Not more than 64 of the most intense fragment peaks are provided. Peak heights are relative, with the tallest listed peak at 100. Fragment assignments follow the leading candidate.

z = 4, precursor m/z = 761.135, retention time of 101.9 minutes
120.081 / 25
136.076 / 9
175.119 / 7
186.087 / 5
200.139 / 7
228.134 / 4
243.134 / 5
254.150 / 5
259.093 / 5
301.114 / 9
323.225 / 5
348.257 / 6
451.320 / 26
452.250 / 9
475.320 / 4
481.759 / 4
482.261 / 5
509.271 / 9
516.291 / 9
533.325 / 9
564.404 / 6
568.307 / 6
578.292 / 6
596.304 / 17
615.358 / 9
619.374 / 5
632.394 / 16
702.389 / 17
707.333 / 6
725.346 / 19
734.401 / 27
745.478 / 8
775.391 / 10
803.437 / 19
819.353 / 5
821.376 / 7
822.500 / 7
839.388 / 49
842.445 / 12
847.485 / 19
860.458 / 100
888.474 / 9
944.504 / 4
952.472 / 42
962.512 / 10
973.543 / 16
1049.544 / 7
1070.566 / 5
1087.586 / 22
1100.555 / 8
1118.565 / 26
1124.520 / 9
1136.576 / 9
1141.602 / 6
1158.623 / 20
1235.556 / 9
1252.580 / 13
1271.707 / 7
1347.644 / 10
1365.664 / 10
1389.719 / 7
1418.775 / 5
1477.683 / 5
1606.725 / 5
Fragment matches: {"860.458": "y8", "839.388": "b5", "952.472": "b6", "120.081": "imm(F)", "1087.586": "y10", "1158.623": "y11", "725.346": "b4", "803.437": "y7", "596.304": "b3", "702.389": "y6", "973.543": "y9", "1252.580": "b9", "842.445": "y8-H2O", "775.391": "b5-CH4SO", "1365.664": "b10", "1347.644": "b10-H2O", "888.474": "b6-CH4SO", "452.250": "b1", "301.114": "internal N(+0.98)GQ", "1235.556": "b9-NH3", "516.291": "y4", "615.358": "y5", "1124.520": "b8", "509.271": "b2", "1271.707": "y12", "175.119": "y1", "200.139": "internal NL-CO", "821.376": "b5-H2O", "578.292": "b3-H2O", "707.333": "b4-H2O", "568.307": "a3", "1141.602": "y11-NH3", "186.087": "internal GQ", "1070.566": "y10-NH3", "259.093": "internal EE", "243.134": "internal LE", "1606.725": "b12-NH3", "1418.775": "y13", "1477.683": "b11-NH3", "228.134": "internal NL"}
Putative peptide: (+304.21)-M(+15.99)GSENLN(+0.98)GQLEEFLANIGTSVQNVR
Certainty: probable, 90%
Modifications: a TMTpro tag on the N-terminus, oxidation on M1 and deamidation on N7 | Calculated monoisotopic mass: 3040.5096 Da | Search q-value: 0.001 | From protein: Adaptor protein, phosphotyrosine interacting with PH domain and leucine zipper 1 (Appl1, A0ABK0M7T7) | Position in protein: 213-237 | Organism: Rattus norvegicus | Residues the ladder does not order: N7-G8, Q22-V24

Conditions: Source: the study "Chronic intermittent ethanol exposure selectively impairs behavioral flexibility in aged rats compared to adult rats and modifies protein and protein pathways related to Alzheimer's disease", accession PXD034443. The sample derives from Rattus norvegicus. Sample details: material: hippocampus; time: aged (70 weeks old at start); tmt mix: ethanol gavage and water gavage rats; fraction: 1. Proteins were proteolysed with trypsin. Run on Q Exactive HF.